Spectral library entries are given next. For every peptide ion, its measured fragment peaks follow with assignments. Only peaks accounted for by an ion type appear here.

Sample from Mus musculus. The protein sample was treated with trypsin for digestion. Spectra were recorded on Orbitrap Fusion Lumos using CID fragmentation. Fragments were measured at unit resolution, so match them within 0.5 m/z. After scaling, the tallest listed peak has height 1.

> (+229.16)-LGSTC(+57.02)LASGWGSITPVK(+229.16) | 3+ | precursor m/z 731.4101
    376.11   0.09 y1
    529.63   0.06 b9-H2O++
    572.28   0.60 y3
    573.27   0.14 y3 isotope
    631.73   0.21 b10++
    660.34   0.17 b11++
    673.43   0.58 y4
    694.91   0.10 b12-H2O++
    703.75   0.11 b12++
    751.46   0.43 b13-H2O++
    760.48   0.08 b13++
    786.34   0.07 y5
    810.97   1.00 b14++
    861.47   0.05 b6
    930.39   0.05 y7
    932.25   0.10 b7
    1019.31   0.05 b8
    1076.32   0.06 b9
Posterior probability: 99%

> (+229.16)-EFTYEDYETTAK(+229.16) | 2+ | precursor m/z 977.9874
    358.95   0.20 b1
    376.13   0.16 y1
    447.12   0.12 y2
    506.25   0.13 b2
    548.28   0.09 y3
    607.18   0.15 b3
    649.18   0.29 y4
    770.38   0.12 b4
    778.39   0.13 y5
    899.28   0.32 b5
    941.46   0.95 y6
    968.87   0.43 precursor-H2O++
    1014.25   1.00 b6
    1038.61   0.07 y7-H2O
    1039.31   0.12 y7-NH3
    1056.41   0.30 y7
    1177.14   0.14 b7
    1185.33   0.20 y8
    1306.16   0.24 b8
    1348.39   0.17 y9
    1449.46   0.18 y10
    1561.32   0.07 b11-H2O
    1579.26   0.07 b11
    1596.37   0.21 y11
Posterior probability: 99%